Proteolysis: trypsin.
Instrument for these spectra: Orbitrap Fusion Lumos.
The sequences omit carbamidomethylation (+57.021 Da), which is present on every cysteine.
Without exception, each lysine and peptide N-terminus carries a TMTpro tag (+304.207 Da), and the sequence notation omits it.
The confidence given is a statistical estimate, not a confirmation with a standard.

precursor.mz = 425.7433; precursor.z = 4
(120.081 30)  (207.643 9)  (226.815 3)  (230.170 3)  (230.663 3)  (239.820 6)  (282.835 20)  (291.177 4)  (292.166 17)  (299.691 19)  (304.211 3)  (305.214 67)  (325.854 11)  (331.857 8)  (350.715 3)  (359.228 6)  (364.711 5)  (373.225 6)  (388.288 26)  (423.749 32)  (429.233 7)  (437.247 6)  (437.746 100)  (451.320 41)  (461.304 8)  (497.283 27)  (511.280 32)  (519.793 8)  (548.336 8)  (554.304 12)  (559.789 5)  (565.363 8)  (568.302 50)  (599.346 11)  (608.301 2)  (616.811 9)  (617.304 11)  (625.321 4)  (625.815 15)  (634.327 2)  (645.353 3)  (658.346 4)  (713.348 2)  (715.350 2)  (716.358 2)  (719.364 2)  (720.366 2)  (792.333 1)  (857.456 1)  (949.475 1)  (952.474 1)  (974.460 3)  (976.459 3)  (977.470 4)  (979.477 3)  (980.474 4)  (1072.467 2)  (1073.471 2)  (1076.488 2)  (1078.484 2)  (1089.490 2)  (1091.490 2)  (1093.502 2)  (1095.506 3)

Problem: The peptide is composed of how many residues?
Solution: Its length is 8 residues.

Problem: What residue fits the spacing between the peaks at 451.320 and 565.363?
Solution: Difference 114.043, in line with asparagine (N) (residue mass 114.043).

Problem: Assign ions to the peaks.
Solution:
- 451.320: y1
- 565.363: y2
- 299.691: b2++
- 373.225: b3++
- 437.746: b4++
- 292.166: b4+++
- 511.280: b5++
- 568.302: b6++
- 625.321: b7++
- 548.336: y2-NH3
- 291.177: b2-NH3++
- 364.711: b3-NH3++
- 857.456: b4-NH3
- 429.233: b4-NH3++
- 559.789: b6-NH3++
- 616.811: b7-NH3++
- 120.081: imm(F)
- 305.214: intact tag

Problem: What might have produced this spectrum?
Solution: HRFEFNNK - confident, 99%

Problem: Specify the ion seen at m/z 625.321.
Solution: Ion b7++ is the peak at m/z 625.321: the first 7 residues (HRFEFNN), charge 2+.